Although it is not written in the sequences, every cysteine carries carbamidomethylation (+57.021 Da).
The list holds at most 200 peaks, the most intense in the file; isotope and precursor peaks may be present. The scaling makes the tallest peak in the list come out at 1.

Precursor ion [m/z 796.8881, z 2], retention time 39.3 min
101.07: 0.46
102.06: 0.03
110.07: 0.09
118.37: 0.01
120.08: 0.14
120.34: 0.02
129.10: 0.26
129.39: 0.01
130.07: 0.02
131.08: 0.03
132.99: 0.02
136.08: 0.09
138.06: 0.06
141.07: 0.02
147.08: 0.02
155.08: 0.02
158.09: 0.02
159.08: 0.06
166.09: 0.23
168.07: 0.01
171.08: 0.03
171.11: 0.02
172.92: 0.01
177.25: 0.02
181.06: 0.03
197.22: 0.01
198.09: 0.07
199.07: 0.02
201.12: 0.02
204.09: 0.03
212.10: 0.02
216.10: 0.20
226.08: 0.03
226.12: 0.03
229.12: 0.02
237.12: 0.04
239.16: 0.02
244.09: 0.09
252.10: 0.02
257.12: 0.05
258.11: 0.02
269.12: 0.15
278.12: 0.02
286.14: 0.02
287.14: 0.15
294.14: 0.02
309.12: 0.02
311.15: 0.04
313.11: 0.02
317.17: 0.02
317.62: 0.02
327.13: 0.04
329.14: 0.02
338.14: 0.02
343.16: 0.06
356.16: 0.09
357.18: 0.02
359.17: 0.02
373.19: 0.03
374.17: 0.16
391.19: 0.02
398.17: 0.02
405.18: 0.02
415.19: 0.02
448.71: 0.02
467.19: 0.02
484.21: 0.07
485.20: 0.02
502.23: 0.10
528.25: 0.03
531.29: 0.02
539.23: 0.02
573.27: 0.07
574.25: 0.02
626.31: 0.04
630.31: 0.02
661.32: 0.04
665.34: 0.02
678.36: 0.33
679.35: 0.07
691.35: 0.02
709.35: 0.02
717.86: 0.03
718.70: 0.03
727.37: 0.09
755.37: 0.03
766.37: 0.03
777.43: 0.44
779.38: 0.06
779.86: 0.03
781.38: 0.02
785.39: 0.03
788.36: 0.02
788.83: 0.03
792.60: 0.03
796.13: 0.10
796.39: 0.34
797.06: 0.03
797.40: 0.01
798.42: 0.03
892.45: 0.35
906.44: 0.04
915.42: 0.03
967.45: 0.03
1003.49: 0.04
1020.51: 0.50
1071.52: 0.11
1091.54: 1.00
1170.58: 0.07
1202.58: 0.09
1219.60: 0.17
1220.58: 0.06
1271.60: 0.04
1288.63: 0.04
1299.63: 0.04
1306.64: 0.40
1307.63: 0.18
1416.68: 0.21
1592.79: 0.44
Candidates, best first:
#1 ASQSQAQDVRVEGAF (prob. 99%)
Calculated mass: 1591.7590 Da; Error: +1.6 ppm; Explained intensity: 63%; Bonds covered: 13 of 14; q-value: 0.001; From protein: Isocitrate dehydrogenase [NAD] subunit, mitochondrial (Idh3b, Q91VA7); Organism: Mus musculus; Measured neutral mass: 1591.762 Da
Fragment assignments:
166.09  y1 +F
237.12  y2 +A
294.14  y3 +G
678.36  y6 +RVE
777.43  y7 +V
892.45  y8 +D
1020.51  y9 +Q
1091.54  y10 +A
1219.60  y11 +Q
1306.64  y12 +S
717.86  y13^2+ +Q
159.08  b2 +AS
287.14  b3 +Q
374.17  b4 +S
502.23  b5 +Q
573.27  b6 +A
915.42  b9 +QDV
1071.52  b10 +R
1170.58  b11 +V
1299.63  b12 +E
405.18  y4-H2O
661.32  y6-NH3
1003.49  y9-NH3
1202.58  y11-NH3
1288.63  y12-H2O
1416.68  y13-H2O
709.35  y13-NH3^2+
141.07  b2-H2O
269.12  b3-H2O
356.16  b4-H2O
484.21  b5-H2O
485.20  b5-NH3
131.08  a2
788.36  precursor-NH3^2+
198.09  int SQ-H2O
201.12  int VE-CO
216.10  int SQ
229.12  int VE
244.09  int QD
258.11  int EGA
286.14  int VEG
343.16  int QDV
357.18  int VEGA
102.06  E immonium
120.08  F immonium
1307.63  y12 13C

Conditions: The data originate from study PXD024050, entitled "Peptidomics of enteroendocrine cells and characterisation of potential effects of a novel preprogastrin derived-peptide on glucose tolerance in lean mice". The biological source of the sample is Mus musculus. Protease digestion: not performed. Acquisition instrument: Q Exactive.